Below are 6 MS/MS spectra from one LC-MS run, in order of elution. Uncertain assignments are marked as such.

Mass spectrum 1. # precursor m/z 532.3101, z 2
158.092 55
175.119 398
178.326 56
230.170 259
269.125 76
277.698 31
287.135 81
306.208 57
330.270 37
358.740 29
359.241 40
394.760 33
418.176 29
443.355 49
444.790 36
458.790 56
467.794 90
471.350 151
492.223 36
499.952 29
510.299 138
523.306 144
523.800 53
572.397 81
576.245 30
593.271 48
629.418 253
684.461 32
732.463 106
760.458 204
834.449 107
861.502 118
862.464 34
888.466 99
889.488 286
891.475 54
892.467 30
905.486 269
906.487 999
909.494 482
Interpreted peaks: 158.092 y1-17, 175.119 y1, 230.170 cleaved tag, 287.135 y2-17, 306.208 b4-18^2+, 330.270 a1, 418.176 y3-17, 443.355 a2, 471.350 b2, 492.223 y4, 523.306 prec-18^2+, 523.800 prec-17^2+, 572.397 b3, 576.245 y5-17, 593.271 y5, 629.418 b4, 732.463 a5, 760.458 b5
Likeliest peptide: K[TMT6plex]LTGMER
ID confidence: 0.70
Competing matches: [TMT6plex]-KLTGMER (confidence 0.10)

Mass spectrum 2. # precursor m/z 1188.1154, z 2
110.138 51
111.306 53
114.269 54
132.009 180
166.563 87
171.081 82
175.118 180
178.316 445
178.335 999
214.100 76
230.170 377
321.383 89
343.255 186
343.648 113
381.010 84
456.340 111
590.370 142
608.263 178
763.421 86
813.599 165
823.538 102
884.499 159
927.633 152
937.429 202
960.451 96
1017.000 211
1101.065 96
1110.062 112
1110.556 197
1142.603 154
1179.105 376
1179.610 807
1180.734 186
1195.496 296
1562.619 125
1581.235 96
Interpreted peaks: 175.118 y1, 230.170 cleaved tag, 343.255 b1, 456.340 b2, 608.263 y4, 813.599 b3, 927.633 b4, 937.429 y7, 1179.105 prec-17^2+, 1179.610 prec-17^2+ 13C, 1195.496 y9
Likeliest peptide: [TMT6plex]-LLK[TMT6plex]NHDEESLEC[Carbamidomethyl]LC[Carbamidomethyl]R at M+1
ID confidence: 0.99

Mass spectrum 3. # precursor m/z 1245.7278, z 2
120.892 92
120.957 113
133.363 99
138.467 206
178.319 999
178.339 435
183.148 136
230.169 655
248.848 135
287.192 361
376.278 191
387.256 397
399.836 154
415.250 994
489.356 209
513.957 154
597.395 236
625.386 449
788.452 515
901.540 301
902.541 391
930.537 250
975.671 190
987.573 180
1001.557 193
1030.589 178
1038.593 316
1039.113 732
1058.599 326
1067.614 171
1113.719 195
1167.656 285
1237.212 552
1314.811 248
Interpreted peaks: 230.169 cleaved tag, 287.192 b1, 376.278 y1, 387.256 a2, 415.250 b2, 489.356 y2, 597.395 a4, 625.386 b4, 788.452 b5, 901.540 b6, 902.541 b6 13C, 975.671 y4
Likeliest peptide: [TMT6plex]-GQPIYIQFSNHK[TMT6plex]ELK[TMT6plex] at M+1
ID confidence: 0.95

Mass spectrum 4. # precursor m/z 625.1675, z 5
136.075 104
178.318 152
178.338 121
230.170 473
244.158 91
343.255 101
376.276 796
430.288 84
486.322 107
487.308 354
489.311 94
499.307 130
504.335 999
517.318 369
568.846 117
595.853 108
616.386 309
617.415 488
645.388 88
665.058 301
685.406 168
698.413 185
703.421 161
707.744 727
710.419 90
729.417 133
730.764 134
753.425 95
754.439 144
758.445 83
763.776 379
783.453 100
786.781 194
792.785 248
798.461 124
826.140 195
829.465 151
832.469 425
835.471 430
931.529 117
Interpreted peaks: 230.170 cleaved tag, 244.158 y2-17^2+, 343.255 b1, 376.276 y1, 430.288 b2, 486.322 y2-18, 487.308 y2-17, 499.307 b3-18, 504.335 y2, 517.318 b3, 616.386 b4, 617.415 y3, 665.058 b12^3+, 685.406 b5-18, 703.421 b5, 707.744 b13^3+, 710.419 b9^2+, 730.764 y13^3+, 763.776 b15^3+, 792.785 b16^3+, 832.469 b6, 835.471 b17^3+, 931.529 b7
Likeliest peptide: [TMT6plex]-ISSVSEVMK[TMT6plex]ESK[TMT6plex]QPASQLQK[TMT6plex] at M+1
ID confidence: 0.99

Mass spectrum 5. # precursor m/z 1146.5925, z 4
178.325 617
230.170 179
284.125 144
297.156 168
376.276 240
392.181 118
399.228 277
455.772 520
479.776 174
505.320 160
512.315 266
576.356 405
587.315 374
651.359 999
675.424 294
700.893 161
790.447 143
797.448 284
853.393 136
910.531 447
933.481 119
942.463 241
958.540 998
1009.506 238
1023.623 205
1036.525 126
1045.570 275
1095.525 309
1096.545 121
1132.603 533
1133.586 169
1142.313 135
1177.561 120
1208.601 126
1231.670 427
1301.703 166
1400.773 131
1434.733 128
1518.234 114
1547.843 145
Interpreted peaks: 230.170 cleaved tag, 284.125 int PDA, 376.276 y1, 392.181 int IYD, 399.228 b5^2+, 455.772 b6^2+, 479.776 y7^2+, 505.320 y2, 512.315 b7^2+, 576.356 y3, 587.315 b3, 651.359 b9^2+, 675.424 y4, 700.893 b10^2+, 790.447 y5, 797.448 b5, 910.531 b6, 958.540 y7, 1023.623 b7, 1045.570 y8, 1132.603 y9, 1231.670 y10, 1301.703 b9, 1400.773 b10, 1518.234 y24^2+, 1547.843 b11
Likeliest peptide: [TMT6plex]-HGYPLIIYDVFPDAC[Carbamidomethyl]K[TMT6plex]EFQDAGEQVVSSPADVAEK[TMT6plex] at M+1
ID confidence: 0.90

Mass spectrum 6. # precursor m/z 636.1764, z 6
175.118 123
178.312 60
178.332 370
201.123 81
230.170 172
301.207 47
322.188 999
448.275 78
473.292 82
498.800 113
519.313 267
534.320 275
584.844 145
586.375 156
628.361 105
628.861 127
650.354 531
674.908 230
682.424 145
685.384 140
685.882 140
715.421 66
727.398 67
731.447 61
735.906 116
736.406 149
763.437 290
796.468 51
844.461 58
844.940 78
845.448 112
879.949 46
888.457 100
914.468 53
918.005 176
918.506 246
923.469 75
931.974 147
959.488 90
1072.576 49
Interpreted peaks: 175.118 y1, 201.123 int IS, 230.170 cleaved tag, 301.207 b1, 448.275 b2, 473.292 int DK[TMT6plex], 498.800 y9^2+, 519.313 b3, 534.320 y10^2+, 584.844 y11^2+, 586.375 int IDK[TMT6plex], 628.361 y12^2+, 628.861 y12^2+ 13C, 650.354 b4, 674.908 b8^2+, 682.424 y6, 685.384 y13^2+, 685.882 y13^2+ 13C, 715.421 int DK[TMT6plex]LE, 727.398 y14-17^2+, 731.447 b9^2+, 735.906 y14^2+, 736.406 y14^2+ 13C, 763.437 b5, 844.940 y16^2+, 845.448 y16^2+ 13C, 879.949 y17-17^2+, 888.457 y17^2+, 918.005 b12^2+, 918.506 b12^2+ 13C, 923.469 y18-17^2+, 931.974 y18^2+
Likeliest peptide: [TMT6plex]-AFAMIIDK[TMT6plex]LEEDISSSMTNSTAASRPPVTLR at M+2
ID confidence: 0.99

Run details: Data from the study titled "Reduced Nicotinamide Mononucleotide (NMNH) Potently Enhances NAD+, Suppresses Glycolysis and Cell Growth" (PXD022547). Sample origin: Homo sapiens. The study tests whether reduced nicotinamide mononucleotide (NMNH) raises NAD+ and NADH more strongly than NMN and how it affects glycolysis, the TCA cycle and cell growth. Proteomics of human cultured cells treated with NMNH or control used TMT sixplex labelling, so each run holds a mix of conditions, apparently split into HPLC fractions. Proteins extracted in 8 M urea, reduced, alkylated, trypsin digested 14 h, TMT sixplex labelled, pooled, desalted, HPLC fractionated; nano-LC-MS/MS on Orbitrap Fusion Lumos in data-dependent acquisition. Recorded for this sample: material: cultured cells. Peptides were produced with trypsin as the protease. Note that the data were acquired on Orbitrap Fusion Lumos with HCD fragmentation.